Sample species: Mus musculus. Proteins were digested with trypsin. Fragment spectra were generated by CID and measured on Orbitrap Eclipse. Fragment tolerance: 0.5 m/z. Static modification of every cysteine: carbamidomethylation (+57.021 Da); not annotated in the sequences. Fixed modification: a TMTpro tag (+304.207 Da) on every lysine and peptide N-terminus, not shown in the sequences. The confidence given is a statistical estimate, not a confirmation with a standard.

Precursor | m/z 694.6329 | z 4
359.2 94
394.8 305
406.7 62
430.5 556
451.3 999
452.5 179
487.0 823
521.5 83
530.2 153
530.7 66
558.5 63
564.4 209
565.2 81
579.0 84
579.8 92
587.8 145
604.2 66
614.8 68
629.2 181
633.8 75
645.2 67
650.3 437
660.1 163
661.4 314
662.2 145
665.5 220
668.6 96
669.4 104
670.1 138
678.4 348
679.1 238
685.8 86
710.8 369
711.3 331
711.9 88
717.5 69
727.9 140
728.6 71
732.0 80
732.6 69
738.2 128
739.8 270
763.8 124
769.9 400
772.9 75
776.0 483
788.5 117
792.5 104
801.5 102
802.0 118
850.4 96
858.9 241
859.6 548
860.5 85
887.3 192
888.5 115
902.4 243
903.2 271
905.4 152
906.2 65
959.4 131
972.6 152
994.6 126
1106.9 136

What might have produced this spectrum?
NGQLAAISDFVGEDELFTLK (prob. 99%)

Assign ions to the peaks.
451.3 y_1, 564.4 y_2, 665.5 y_3, 406.7 y_4²⁺, 678.4 y_9²⁺, 727.9 y_10²⁺, 801.5 y_11²⁺, 858.9 y_12²⁺, 902.4 y_13²⁺, 959.4 y_14²⁺, 994.6 y_15²⁺, 604.2 b_3, 717.5 b_4, 788.5 b_5, 430.5 b_6²⁺, 972.6 b_7, 487.0 b_7²⁺, 661.4 b_10²⁺, 710.8 b_11²⁺, 739.8 b_12²⁺, 1106.9 b_18²⁺, 565.2 y_2 isotope